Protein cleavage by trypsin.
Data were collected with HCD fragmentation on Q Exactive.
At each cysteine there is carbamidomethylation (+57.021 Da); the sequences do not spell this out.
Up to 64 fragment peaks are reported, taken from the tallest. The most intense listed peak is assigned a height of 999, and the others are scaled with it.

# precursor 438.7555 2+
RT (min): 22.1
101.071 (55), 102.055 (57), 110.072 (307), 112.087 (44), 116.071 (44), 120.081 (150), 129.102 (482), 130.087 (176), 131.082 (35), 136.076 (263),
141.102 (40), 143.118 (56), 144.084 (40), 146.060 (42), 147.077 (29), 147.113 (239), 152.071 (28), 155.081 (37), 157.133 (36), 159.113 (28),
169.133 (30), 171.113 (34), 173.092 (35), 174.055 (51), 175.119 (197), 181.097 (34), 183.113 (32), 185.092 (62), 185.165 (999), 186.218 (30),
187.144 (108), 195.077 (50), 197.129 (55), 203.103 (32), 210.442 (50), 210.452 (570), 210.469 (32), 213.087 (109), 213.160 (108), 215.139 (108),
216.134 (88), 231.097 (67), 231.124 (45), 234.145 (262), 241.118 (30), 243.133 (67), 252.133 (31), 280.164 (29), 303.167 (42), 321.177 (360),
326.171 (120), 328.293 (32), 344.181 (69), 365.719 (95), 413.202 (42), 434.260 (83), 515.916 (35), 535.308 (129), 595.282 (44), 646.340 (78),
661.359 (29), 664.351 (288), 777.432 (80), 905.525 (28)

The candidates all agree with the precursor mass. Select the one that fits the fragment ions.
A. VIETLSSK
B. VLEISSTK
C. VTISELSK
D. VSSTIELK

A fits best.

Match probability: 0.99
Assigned peaks:
147.11	y1
234.15	y2
321.18	y3
434.26	y4
535.31	y5
664.35	y6
777.43	y7
213.16	b2
129.10	y1-H2O
130.09	y1-NH3
216.13	y2-H2O
303.17	y3-H2O
646.34	y6-H2O
185.17	a2
187.14	int. TL-CO
197.13	int. TL-H2O
203.10	int. ET-CO
213.09	int. ET-H2O
215.14	int. TL
231.10	int. ET
243.13	int. IE
326.17	int. IET-H2O
344.18	int. IET
102.06	imm(E)